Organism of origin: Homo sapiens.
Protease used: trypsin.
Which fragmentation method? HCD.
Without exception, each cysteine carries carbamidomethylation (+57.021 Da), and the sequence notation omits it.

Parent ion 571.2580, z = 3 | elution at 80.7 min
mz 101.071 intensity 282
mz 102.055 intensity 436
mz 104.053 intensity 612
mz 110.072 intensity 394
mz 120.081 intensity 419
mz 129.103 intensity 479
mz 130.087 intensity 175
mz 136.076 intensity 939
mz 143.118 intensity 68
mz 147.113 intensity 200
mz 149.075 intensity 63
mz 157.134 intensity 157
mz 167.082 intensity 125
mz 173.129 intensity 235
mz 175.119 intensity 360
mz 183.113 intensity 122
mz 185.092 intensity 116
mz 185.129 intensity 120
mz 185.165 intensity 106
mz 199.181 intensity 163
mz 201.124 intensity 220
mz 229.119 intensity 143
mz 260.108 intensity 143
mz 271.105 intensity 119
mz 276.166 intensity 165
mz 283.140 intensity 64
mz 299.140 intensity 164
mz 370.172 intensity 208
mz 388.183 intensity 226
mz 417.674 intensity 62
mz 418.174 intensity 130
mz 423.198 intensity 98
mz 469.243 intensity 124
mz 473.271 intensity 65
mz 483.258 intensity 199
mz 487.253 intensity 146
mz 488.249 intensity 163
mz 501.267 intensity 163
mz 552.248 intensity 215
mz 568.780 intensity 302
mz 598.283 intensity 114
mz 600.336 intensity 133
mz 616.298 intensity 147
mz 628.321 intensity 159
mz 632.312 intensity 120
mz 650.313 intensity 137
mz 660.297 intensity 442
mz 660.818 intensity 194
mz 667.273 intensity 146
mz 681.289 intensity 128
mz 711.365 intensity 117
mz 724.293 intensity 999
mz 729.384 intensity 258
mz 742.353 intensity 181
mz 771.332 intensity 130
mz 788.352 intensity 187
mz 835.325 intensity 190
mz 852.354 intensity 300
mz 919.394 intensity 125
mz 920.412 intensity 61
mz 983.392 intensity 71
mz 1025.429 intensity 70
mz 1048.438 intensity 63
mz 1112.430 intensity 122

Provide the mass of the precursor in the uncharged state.
1710.752 Da, calculated as (m/z − 1.00728) × 3.

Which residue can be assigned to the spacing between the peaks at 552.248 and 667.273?
They sit 115.025 apart, and that matches aspartate (D) (residue mass 115.027).

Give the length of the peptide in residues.
It has 16 residues.

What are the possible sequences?
ISGGSVVEMQGDEM(+15.99)TR
Posterior probability: 99%
Competing matches: none

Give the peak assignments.
724.293 -> y6 | 104.053 -> imm M | 660.297 -> y6-CH4SO | 102.055 -> imm E | 175.119 -> y1 | 852.354 -> y7 | 101.071 -> imm Q | 729.384 -> b8 | 173.129 -> a2 | 201.124 -> b2 | 552.248 -> y4 | 483.258 -> b6-H2O | 835.325 -> y7-NH3 | 788.352 -> y7-CH4SO | 276.166 -> y2 | 488.249 -> y4-CH4SO | 501.267 -> b6 | 667.273 -> y5 | 600.336 -> b7 | 418.174 -> y7-NH3++ | 919.394 -> y8-CH4SO | 1112.430 -> y9 | 183.113 -> b2-H2O | 711.365 -> b8-H2O | 423.198 -> y3 | 983.392 -> y8 | 473.271 -> a6 | 1048.438 -> y9-CH4SO | 417.674 -> y7-H2O++

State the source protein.
Isocitrate dehydrogenase [NADP] cytoplasmic (IDH1, O75874), residues 5 to 20.

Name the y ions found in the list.
y1, y2, y3, y4, y5, y6, y7, y8 and y9.

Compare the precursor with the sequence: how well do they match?
The calculated m/z equals 571.2590; accordingly, the error equals -1.8 ppm.